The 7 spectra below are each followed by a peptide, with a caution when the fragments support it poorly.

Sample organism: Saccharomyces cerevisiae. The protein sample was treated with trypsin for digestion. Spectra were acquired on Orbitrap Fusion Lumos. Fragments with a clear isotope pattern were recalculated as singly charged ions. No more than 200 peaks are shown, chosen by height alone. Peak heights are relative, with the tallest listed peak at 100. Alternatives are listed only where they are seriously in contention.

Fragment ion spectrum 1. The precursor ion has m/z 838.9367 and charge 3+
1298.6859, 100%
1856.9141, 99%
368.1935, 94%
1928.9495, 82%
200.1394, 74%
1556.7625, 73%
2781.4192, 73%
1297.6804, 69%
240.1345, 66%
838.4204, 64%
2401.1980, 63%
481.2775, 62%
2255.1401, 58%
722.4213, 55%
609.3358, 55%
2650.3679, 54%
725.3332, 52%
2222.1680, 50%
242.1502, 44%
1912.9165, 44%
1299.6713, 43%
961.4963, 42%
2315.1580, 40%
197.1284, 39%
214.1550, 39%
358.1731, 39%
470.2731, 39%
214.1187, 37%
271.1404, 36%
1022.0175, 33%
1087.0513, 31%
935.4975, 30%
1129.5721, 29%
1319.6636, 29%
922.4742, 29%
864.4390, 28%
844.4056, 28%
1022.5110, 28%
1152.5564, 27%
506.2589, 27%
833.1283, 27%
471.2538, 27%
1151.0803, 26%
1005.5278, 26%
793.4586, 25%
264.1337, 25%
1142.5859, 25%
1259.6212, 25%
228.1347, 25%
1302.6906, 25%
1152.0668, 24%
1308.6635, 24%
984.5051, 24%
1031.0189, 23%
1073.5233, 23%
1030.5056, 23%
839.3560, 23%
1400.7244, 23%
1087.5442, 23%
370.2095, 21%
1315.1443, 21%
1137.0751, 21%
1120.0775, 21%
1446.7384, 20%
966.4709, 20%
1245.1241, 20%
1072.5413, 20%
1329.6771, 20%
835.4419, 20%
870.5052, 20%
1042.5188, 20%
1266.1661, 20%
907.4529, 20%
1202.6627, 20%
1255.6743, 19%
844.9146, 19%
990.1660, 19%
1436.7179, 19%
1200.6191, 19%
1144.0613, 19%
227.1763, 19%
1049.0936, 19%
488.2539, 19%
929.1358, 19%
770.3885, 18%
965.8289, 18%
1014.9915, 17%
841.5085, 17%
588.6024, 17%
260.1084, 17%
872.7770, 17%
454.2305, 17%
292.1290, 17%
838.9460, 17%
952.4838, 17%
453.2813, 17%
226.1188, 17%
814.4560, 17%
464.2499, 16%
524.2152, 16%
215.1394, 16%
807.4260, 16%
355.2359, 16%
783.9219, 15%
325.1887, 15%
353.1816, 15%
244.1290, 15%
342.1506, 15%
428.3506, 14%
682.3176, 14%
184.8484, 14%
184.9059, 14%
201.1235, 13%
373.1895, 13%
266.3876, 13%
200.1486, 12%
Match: no confident match

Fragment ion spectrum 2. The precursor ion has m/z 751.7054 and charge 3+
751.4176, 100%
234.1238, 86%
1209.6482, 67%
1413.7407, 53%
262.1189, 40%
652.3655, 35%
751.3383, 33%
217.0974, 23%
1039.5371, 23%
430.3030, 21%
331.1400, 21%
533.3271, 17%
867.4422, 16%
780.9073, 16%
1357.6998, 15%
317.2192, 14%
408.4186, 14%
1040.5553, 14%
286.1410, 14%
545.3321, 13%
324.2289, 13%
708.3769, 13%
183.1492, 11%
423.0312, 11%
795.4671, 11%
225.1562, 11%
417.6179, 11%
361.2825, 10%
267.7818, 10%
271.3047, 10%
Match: unassigned

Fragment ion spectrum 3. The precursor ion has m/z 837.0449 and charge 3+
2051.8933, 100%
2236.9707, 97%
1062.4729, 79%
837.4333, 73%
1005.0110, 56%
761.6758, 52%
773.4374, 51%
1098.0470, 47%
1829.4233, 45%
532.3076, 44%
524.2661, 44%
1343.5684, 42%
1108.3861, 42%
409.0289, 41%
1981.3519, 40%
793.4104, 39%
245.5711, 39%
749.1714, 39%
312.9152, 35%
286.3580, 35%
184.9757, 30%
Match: no peptide assigned

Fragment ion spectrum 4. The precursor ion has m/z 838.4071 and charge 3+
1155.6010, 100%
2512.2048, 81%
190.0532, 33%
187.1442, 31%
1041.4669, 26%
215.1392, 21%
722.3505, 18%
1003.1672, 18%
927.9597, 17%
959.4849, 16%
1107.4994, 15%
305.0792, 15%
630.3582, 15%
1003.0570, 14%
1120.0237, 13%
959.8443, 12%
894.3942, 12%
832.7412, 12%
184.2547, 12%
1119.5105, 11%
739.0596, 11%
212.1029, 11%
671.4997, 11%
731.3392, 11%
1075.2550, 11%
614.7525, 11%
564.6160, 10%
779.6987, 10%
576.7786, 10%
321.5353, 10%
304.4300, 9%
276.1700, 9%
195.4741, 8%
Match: no peptide assigned

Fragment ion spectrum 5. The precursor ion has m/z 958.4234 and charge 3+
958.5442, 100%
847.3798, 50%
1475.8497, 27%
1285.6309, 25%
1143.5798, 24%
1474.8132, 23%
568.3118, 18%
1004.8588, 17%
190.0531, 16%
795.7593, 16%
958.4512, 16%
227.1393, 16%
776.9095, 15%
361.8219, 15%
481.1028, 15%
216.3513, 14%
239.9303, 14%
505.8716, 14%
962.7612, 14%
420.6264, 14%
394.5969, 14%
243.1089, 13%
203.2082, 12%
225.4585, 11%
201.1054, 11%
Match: [Acetyl]-M[Oxidation]DSTDLFDVFEETPVELPTDSNGEK [tentative, 60%]
Peak annotations:
- b1, 190.05
- y8, 847.38
- y12, 1285.63

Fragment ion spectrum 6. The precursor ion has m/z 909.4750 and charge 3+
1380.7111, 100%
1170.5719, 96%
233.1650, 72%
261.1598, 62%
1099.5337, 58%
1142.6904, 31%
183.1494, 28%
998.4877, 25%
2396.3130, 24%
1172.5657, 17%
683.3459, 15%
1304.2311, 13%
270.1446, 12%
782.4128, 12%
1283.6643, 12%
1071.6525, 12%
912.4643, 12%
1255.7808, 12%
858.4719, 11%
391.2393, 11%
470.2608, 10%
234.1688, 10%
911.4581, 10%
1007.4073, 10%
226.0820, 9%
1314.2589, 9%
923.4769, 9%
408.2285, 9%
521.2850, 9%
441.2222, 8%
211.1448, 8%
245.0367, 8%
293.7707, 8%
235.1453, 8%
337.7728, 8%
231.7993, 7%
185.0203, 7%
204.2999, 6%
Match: FIFPATSLLQNNPIATSEVYELMK [good, 90%]
Share of listed intensity explained: 71%; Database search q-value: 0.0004; Protein's organism: Saccharomyces cerevisiae
Peak annotations:
- internal PI-CO, 183.15
- internal PI, 211.14
- a2, 233.17
- a2 isotope, 234.17
- b2, 261.16
- internal PAT, 270.14
- y3, 391.24
- b3, 408.23
- internal PATSL, 470.26
- y5, 683.35
- y6, 782.41
- y7, 911.46
- y7 isotope, 912.46
- y8, 998.49
- y9, 1099.53
- y10, 1170.57
- y11, 1283.66
- y12, 1380.71

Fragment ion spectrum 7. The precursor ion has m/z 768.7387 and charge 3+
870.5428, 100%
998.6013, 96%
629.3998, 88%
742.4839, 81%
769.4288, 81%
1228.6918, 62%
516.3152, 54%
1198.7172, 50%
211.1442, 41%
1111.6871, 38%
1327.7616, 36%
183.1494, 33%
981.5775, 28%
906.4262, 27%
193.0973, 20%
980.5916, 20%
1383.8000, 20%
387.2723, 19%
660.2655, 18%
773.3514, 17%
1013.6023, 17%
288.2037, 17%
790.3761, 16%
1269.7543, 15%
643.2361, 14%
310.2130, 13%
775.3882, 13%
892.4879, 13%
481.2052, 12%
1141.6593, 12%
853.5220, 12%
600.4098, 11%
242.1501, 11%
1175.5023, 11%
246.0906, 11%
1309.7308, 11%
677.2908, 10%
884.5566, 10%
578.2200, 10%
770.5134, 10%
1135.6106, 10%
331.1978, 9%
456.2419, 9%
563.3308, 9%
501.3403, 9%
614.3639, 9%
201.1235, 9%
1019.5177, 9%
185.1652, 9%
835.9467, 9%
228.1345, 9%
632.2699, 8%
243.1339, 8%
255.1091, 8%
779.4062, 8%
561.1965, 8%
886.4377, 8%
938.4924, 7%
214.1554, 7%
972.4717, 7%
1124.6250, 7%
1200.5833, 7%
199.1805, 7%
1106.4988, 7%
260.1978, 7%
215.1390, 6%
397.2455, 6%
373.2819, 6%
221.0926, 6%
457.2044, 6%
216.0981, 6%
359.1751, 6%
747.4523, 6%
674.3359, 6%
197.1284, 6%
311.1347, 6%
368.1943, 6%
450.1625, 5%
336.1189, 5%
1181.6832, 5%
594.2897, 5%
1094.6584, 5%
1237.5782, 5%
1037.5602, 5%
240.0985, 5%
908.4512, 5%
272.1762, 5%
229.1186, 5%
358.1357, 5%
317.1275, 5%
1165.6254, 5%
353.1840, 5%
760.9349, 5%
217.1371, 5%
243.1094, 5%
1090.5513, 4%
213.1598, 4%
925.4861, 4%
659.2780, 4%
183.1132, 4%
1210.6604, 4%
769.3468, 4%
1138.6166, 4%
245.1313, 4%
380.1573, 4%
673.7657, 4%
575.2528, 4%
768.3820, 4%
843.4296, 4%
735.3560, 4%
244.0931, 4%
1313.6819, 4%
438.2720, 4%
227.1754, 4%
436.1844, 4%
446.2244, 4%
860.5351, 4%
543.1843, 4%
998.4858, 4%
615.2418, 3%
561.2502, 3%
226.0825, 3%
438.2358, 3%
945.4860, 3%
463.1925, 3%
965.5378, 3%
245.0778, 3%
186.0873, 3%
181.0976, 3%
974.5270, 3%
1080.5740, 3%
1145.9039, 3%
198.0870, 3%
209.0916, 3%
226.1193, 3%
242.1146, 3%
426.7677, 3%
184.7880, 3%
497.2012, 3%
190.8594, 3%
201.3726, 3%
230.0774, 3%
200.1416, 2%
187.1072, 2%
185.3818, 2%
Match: GYDNQVIMNASLQQLIEVLR [firm, 99%]
Share of listed intensity explained: 53%; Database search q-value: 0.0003; Protein's organism: Saccharomyces cerevisiae
Peak annotations:
- internal SL-H2O, 183.11
- internal VI-CO, 185.17
- internal NA, 186.09
- a2, 193.10
- internal LI-CO, 199.18
- internal QV-CO, 200.14
- internal SL, 201.12
- internal VI, 213.16
- internal LQ-CO, 214.16
- internal IE-CO, 215.14
- internal IM-CO, 217.14
- b2, 221.09
- internal LI, 227.18
- internal QV, 228.13
- internal EV, 229.12
- internal DN, 230.08
- internal LQ, 242.15
- internal NQ, 243.11
- internal IE, 243.13
- internal IM, 245.13
- internal MN, 246.09
- y2, 288.20
- internal MNA, 317.13
- b3, 336.12
- internal DNQ, 358.14
- internal IMN, 359.18
- y3, 387.27
- y7-H2O(2+), 426.77
- b4, 450.16
- internal DNQV, 457.20
- y4, 516.32
- b5-NH3, 561.20
- b5, 578.22
- y5, 629.40
- b6-H2O, 659.28
- b6-NH3, 660.27
- b6, 677.29
- y6, 742.48
- b7-NH3, 773.35
- b7, 790.38
- y7-NH3, 853.52
- y7, 870.54
- y8-H2O, 980.59
- y8-NH3, 981.58
- y8, 998.60
- y9-NH3, 1094.66
- b10, 1106.50
- y9, 1111.69
- y10-NH3, 1181.68
- y10, 1198.72
- y11, 1269.75
- y12, 1383.80